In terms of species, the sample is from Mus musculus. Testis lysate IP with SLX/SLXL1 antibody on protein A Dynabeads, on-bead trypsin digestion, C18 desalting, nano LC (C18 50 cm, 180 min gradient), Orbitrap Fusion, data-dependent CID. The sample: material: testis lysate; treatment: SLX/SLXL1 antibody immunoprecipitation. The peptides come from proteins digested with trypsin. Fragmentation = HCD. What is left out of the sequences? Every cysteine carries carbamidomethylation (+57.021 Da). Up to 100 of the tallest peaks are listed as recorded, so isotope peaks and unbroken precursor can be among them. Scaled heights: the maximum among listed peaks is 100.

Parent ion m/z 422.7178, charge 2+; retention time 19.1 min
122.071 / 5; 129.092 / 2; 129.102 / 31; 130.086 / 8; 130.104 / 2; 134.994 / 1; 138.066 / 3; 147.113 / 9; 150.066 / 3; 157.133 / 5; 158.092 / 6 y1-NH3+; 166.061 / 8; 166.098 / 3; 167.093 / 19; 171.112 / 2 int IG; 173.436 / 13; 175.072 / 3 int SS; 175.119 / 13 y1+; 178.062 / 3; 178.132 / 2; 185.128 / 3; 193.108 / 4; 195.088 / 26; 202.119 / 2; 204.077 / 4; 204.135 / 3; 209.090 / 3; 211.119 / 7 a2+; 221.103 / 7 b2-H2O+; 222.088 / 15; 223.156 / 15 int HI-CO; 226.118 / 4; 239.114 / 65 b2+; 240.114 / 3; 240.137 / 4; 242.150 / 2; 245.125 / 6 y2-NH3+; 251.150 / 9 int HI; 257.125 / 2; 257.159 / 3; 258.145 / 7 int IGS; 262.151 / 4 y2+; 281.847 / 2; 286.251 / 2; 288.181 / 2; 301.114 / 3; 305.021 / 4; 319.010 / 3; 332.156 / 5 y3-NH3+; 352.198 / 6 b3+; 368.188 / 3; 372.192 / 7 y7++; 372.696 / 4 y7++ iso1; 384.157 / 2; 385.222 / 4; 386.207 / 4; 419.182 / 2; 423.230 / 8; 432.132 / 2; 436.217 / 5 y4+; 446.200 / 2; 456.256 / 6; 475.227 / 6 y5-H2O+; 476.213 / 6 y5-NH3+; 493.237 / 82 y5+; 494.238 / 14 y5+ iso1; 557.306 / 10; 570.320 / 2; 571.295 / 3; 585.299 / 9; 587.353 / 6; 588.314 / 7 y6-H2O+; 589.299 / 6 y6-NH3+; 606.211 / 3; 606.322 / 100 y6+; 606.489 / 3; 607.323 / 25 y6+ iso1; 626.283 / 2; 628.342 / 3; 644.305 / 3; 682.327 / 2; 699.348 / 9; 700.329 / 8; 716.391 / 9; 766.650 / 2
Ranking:
1) THIGSSSR - confident, 99%
PTMs: none
Precursor mass error: +1.4 ppm
Explained intensity: 57%
Organism: Mus musculus
Measured neutral mass: 843.421 Da
Order not fixed by the main ion series: none